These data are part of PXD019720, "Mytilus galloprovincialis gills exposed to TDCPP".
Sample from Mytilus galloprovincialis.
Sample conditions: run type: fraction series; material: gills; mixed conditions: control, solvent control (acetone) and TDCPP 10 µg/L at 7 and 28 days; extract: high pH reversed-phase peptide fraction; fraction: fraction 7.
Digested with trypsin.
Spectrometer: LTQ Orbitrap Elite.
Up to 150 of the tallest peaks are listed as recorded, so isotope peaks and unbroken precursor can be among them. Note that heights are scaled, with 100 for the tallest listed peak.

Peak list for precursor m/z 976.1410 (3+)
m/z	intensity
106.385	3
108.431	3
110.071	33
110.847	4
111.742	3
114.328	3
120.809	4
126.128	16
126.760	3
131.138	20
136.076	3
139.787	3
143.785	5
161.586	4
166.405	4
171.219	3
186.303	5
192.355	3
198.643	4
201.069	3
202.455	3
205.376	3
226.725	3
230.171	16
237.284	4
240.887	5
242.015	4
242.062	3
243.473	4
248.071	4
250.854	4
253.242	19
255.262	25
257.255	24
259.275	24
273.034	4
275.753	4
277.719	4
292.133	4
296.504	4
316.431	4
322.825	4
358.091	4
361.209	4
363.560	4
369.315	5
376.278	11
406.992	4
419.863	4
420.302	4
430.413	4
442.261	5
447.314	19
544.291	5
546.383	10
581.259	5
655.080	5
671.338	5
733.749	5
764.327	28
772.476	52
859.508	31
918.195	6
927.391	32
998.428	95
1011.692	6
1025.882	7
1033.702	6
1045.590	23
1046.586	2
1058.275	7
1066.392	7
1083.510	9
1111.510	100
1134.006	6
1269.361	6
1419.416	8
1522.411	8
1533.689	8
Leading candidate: (tmt)-VC(cam)C(cam)DYALHSC(cam)VTWWSPEVAK(tmt)
Reliability: near certain
Mods: a TMT 6/10/11-plex tag on the N-terminus, carbamidomethylation on C2, carbamidomethylation on C3, carbamidomethylation on C10 and a TMT 6/10/11-plex tag on K20
Formula: C125[13C]8H198N30[15N]2O36S3
Theoretical neutral mass: 2925.4018 Da
Precursor mass error: -0.2 ppm
Share of listed intensity explained: 58%
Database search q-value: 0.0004
Protein match: dihydropyrimidinase (MGAL_10B083983, A0A8B6H9E3)
Taxon: Mytilus galloprovincialis
Observed mass: 2925.401 Da
Residues the ladder does not order: V1-D4, H8-W13, P16-E17
Peak identities:
1111.510 b7
998.428 b6
772.476 y5
110.071 H immonium
927.391 b5
859.508 y6
764.327 b4
1045.590 y7
131.138 reporter
447.314 y2
126.128 reporter
230.171 tag ion
376.278 y1
546.383 y3
248.071 int(SC(cam))
136.076 Y immonium
1046.586 y7+i